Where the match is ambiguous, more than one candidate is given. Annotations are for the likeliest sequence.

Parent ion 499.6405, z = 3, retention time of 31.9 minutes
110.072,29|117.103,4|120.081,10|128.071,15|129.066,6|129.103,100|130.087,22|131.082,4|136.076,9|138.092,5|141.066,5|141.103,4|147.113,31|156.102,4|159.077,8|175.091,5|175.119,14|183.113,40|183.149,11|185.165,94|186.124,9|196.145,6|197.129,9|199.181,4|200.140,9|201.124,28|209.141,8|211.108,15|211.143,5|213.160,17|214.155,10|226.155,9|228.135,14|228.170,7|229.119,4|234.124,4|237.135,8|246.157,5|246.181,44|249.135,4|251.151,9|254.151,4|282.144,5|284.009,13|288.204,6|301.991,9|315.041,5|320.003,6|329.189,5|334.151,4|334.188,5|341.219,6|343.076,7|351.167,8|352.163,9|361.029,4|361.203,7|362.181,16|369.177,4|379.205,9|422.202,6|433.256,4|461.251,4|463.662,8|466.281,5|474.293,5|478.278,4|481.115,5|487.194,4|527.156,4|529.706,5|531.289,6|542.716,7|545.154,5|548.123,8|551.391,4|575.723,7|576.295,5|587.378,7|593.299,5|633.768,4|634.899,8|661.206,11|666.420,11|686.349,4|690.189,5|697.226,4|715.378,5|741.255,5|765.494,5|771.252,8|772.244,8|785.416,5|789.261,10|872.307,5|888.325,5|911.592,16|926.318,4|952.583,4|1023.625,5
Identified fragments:
mz,ion
129.103,y1-H2O
130.087,y1-NH3
147.113,y1
201.124,a2
211.108,b2-H2O
228.170,y2-H2O
229.119,b2
246.181,y2
282.144,b3-H2O
369.177,b4-H2O
474.293,y4
587.378,y5
634.899,y12++
911.592,y8
1023.625,b10
Candidates, best first:
  EVASAKPKVLLDVK, very high
Modifications: none | Calculated monoisotopic mass: 1495.8974 Da | Mass error: +1.5 ppm | Residues the ladder does not order: E1-V2, A3-K6, P7-V9, L11-D12

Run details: The sample comes from Homo sapiens. Digestion enzyme: trypsin. Method used for fragmentation: HCD.